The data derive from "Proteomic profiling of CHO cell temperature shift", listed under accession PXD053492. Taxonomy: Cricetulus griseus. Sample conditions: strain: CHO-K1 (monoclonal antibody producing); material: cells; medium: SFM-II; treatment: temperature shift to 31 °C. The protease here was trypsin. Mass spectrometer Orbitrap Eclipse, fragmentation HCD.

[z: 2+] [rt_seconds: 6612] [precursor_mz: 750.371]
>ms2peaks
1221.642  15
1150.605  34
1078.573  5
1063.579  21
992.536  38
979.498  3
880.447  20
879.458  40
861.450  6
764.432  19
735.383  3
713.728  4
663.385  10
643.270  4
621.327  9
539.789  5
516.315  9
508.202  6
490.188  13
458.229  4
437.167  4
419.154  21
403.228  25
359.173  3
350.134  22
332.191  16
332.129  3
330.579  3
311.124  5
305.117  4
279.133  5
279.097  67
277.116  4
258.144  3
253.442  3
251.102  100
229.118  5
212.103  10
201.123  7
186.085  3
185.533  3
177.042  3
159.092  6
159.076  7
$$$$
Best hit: DYASALDTFIAGQK
Probability correct: 0.99
Close rivals: n/a
Modifications: none
Formula: C67H102N16O23
Calculated mass: 1498.7304 Da
Share of listed intensity explained: 83%
Backbone bonds with an ion: 10 of 13
Organism: Cricetulus griseus
Precursor neutral mass: 1498.727 Da
Order not shown by the fragments: D1-Y2, G12-K14
Peak annotations: 332.191 is y3+ | 403.228 is y4+ | 516.315 is y5+ | 663.385 is y6+ | 764.432 is y7+ | 879.458 is y8+ | 992.536 is y9+ | 1063.579 is y10+ | 1150.605 is y11+ | 1221.642 is y12+ | 279.097 is b2+ | 350.134 is b3+ | 437.167 is b4+ | 508.202 is b5+ | 258.144 is y2-NH3+ | 861.450 is y8-H2O+ | 332.129 is b3-H2O+ | 419.154 is b4-H2O+ | 490.188 is b5-H2O+ | 251.102 is a2+ | 159.076 is int. AS | 186.085 is int. GQ | 201.123 is int. LD-CO | 229.118 is int. LD